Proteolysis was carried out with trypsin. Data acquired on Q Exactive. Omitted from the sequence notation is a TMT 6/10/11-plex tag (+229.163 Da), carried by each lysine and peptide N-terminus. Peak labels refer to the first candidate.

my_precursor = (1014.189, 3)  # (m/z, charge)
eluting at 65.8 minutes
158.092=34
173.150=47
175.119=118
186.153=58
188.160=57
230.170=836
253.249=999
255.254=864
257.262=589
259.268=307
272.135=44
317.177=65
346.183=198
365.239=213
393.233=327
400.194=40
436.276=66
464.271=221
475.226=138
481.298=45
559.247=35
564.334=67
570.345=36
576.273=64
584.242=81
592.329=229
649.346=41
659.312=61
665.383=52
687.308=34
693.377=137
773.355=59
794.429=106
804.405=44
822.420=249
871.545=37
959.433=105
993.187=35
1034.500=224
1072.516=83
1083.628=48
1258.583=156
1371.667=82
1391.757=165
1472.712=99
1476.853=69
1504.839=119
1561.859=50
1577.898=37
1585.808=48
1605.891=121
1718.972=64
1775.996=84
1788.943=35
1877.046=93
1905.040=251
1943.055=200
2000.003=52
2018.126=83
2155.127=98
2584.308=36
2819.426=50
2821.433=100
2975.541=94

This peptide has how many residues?
The peptide is 22 residues long.

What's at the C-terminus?
Arginine, R.

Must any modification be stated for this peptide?
Yes - oxidation on M17.

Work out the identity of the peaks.
y1 +R (175.119), y3 +GN (346.183), y4 +E (475.226), y5 +T (576.273), b1 +Y (393.233), b2 +A (464.271), b3 +Q (592.329), b4 +T (693.377), b5 +E (822.420), b7 +PD (1034.500), b8 +K (1391.757), b9 +L (1504.839), b10 +T (1605.891), b11 +L (1718.972), b12 +G (1775.996), b13 +E (1905.040), b14 +I (2018.126), y1-NH3 (158.092), y2-NH3 (272.135), y5-NH3 (559.247), y6-CH4SO (659.312), y7-CH4SO (773.355), y8-CH4SO (959.433), y9-CH4SO (1072.516), y11-CH4SO (1258.583), y12-CH4SO (1371.667), y13-CH4SO (1472.712), y14-CH4SO (1585.808), y15-CH4SO (1943.055), y17-CH4SO (2155.127), y21-CH4SO (2584.308), b5-H2O (804.405), a1 (365.239), a2 (436.276), a3 (564.334), a4 (665.383), a5 (794.429), a9 (1476.853), a10 (1577.898), a13 (1877.046), int. PDK (570.345), cleaved tag (230.170)

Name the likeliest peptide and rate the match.
* YAQTEPDKLTLGEIWNM(+15.99)TEGNR	very high, 99%

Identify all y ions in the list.
y1, y3, y4 and y5.

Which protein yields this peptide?
Peroxygenase (KIW84_063752, A0A9D4W9R0, Pisum sativum), residues 160 to 181.

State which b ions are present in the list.
b1, b2, b3, b4, b5, b7, b8, b9, b10, b11, b12, b13 and b14.

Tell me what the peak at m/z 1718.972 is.
The peak at m/z 1718.972 is b11: the first 11 residues (YAQTEPDKLTL), charge 1+.